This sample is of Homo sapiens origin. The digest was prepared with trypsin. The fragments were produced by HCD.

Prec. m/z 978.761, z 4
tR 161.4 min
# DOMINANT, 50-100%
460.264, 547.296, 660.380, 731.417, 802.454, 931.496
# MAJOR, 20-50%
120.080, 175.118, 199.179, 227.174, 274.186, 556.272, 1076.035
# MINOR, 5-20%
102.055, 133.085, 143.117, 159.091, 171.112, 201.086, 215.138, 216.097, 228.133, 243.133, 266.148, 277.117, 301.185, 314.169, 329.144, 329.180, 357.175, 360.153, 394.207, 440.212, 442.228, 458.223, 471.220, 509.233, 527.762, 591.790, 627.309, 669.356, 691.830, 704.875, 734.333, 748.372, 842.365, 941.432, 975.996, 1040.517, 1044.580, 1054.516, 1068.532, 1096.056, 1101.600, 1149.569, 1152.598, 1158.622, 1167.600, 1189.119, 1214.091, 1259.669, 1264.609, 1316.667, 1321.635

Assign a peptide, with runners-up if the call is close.
LLPPAQDGFEVLGAAELEAVREAFETGGLEAALSWVR
Match confidence: confident, 99%

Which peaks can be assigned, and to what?
  102.055 imm. E
  120.080 imm. F
  143.117 int LG-CO
  159.091 imm. W
  171.112 int LG
  175.118 y1
  199.179 a2
  201.086 int AE
  215.138 int EL-CO
  216.097 int TGG
  227.174 b2
  228.133 int GGL
  243.133 int EL
  266.148 int PPA
  274.186 y2
  277.117 int FE
  314.169 int AEL
  329.144 int GAAE
  329.180 int TGGL
  357.175 int GGLE
  394.207 int PPAQ
  460.264 y3
  509.233 int PPAQD
  547.296 y4
  660.380 y5
  731.417 y6
  802.454 y7
  931.496 y8
  1044.580 y9
  1068.532 b10
  1096.056 y20++
  1101.600 y10
  1152.598 y21++
  1158.622 y11
  1167.600 b11
  1189.119 b23++
  1259.669 y12
  1316.667 y25++